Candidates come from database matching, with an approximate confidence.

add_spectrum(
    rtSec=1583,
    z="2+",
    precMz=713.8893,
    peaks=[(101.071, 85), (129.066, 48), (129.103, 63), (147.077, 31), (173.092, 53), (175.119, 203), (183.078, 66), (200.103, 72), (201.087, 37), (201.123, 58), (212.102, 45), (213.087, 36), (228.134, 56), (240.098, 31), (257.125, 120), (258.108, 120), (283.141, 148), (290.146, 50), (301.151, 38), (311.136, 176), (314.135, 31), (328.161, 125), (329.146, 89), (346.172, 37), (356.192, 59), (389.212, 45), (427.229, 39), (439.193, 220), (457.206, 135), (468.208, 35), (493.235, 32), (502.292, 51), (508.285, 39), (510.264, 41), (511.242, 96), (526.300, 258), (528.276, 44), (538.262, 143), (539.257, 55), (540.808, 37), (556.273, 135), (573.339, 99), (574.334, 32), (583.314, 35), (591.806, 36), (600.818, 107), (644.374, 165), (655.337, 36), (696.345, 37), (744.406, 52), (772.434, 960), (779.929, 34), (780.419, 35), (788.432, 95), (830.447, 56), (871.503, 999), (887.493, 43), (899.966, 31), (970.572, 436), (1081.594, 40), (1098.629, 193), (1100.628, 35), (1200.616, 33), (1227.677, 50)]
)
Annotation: y1+ 175.119, y2+ 290.146, y3+ 389.212, y4+ 502.292, y5+ 573.339, y6+ 644.374, y8+ 772.434, y9+ 871.503, y10+ 970.572, y11+ 1098.629, b2+ 201.087, b3+ 258.108, b4+ 329.146, b5+ 457.206, b6+ 556.273, b7+ 655.337, y11-NH3+ 1081.594, y11-H2O++ 540.808, b2-H2O+ 183.078, b3-H2O+ 240.098, b4-H2O+ 311.136, b5-H2O+ 439.193, b6-H2O+ 538.262, a2+ 173.092, a4+ 301.151, a6+ 528.276, AG internal 129.066, AQ internal 200.103, QV internal 228.134, GAQ internal 257.125, AGAQ internal 328.161, GAQV internal 356.192, immonium Q 101.071
Candidates:
1. EAGAQVVGAAALVDR	0.99
PTMs: none
Elemental formula: C60H103N19O21
Theoretical neutral mass: 1425.7576 Da
Cleavages seen: 12 of 14
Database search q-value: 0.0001

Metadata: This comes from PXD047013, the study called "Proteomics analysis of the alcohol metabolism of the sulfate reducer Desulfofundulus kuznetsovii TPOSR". This one is from Desulfofundulus sp. TPOSR. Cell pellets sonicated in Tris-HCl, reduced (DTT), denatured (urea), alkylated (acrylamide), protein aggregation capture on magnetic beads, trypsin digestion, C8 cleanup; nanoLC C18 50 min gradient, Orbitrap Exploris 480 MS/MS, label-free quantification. Sample details: strain: TPOSR (DSM 110707); genome: GCF_011393055.1; material: cells; treatment: lactate (20 mM) as electron donor; time: mid-exponential phase. Digest: trypsin. Mass spectrometer: Orbitrap Exploris 480. Fragmentation method: HCD.